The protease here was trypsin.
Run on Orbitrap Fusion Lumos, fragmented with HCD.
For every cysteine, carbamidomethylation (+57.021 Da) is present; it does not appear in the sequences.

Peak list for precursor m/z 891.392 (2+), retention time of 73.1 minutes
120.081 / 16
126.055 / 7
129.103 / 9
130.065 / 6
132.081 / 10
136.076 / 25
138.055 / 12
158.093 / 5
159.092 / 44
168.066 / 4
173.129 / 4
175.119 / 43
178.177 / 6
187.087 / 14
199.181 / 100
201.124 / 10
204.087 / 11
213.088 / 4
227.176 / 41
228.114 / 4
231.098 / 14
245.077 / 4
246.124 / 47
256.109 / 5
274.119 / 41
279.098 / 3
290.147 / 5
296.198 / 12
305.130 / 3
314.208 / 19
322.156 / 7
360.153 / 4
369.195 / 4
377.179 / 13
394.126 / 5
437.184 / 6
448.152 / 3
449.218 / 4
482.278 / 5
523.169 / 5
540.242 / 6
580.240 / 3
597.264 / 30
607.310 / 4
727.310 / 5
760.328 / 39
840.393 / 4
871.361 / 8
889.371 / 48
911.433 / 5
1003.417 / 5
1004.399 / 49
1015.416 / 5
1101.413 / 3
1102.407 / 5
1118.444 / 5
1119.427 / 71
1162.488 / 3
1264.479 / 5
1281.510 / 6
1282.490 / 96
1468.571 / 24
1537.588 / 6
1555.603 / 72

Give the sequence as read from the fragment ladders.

The uncharged mass of the precursor at m/z 891.392 (2+) is 1780.769 Da.

y ladder (C-terminus first), start = water + proton (19.018):
y1 175.119: +156.101 = R
y2 290.147: +115.028 = perhaps D
y3 377.179: +87.032 = S
y4 540.242: +163.063 = Y
y5 597.264: +57.022 = G
y6 760.328: +163.064 = Y
y7 889.371: +129.043 = E
y8 1004.399: +115.028 = perhaps D
y9 1119.427: +115.028 = D
y10 1282.490: +163.063 = Y
y11 1468.571: +186.081 = W
y12 1555.603: +87.032 = S
Intact peptide (MH+) less the final y ion: 226.17 = perhaps L/I + L/I

b ions, from the N-terminus, starting at a proton (1.007):
b2 227.176: +226.169 = perhaps L/I + L/I
b3 314.208: +87.032 = S

What the steps support is <gap 226.169>SWYD<gap 115.028>EYGYS<gap 115.028>R; they leave the rest open.

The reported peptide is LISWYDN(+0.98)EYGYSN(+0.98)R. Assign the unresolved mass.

226.169 Da is LI, whose residues add up to 226.168.
115.028 Da is N(+0.98), whose residues add up to 115.027.
115.028 Da is N(+0.98), whose residues add up to 115.027.
Total: 1780.758 Da calculated, 1780.769 Da from the precursor.

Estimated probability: 99%
Annotation: {"136.076": "Y immonium", "158.093": "y1-NH3", "159.092": "W immonium", "173.129": "internal IS-CO", "175.119": "y1", "199.181": "a2", "201.124": "internal IS", "227.176": "b2", "245.077": "internal N(+0.98)E", "246.124": "internal SW-CO", "256.109": "internal SW-H2O", "274.119": "internal SW", "279.098": "internal YD", "290.147": "y2", "296.198": "b3-H2O", "314.208": "b3", "360.153": "y3-NH3", "377.179": "y3", "394.126": "internal YDN(+0.98)", "437.184": "internal SWY", "482.278": "b4-H2O", "523.169": "internal YDN(+0.98)E", "540.242": "y4", "580.240": "y5-NH3", "597.264": "y5", "760.328": "y6", "871.361": "y7-H2O", "889.371": "y7", "1004.399": "y8", "1101.413": "y9-H2O", "1102.407": "y9-NH3", "1119.427": "y9", "1264.479": "y10-H2O", "1282.490": "y10", "1468.571": "y11", "1537.588": "y12-H2O", "1555.603": "y12"}